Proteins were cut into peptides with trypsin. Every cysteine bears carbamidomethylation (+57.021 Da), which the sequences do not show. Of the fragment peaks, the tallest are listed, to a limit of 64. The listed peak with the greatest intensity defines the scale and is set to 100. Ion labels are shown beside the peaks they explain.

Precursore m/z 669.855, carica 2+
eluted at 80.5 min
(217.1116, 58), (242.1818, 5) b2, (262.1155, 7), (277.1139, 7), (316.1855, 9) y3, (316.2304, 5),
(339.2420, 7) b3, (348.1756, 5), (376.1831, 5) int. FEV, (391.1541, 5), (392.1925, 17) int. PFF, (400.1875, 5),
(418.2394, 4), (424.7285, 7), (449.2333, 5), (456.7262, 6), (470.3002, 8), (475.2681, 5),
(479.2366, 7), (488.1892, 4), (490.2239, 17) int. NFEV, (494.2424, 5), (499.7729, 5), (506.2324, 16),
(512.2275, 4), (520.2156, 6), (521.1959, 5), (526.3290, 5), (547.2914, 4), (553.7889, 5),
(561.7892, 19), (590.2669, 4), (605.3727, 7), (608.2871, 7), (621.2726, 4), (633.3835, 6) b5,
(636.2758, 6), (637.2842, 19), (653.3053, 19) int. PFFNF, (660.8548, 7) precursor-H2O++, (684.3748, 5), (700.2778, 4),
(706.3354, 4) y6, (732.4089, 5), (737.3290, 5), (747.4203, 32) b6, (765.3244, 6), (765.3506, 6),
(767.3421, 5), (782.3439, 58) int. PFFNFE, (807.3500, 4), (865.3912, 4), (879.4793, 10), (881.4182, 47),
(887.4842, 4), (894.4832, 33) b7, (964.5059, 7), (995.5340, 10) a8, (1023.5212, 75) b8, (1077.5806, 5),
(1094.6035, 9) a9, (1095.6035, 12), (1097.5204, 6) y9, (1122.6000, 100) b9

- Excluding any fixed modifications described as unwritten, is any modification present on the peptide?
  No reportable modification.

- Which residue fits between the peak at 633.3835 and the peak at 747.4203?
  They sit 114.0368 apart, and that matches asparagine (N) (residue mass 114.0429).

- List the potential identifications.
  KIPFFNFEVPT
Probability correct: 98%

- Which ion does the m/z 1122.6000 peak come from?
  The signal at m/z 1122.6000 is annotated b9: the first 9 residues (KIPFFNFEV), charge 1+.

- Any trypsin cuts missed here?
  Yes, 1: after K1.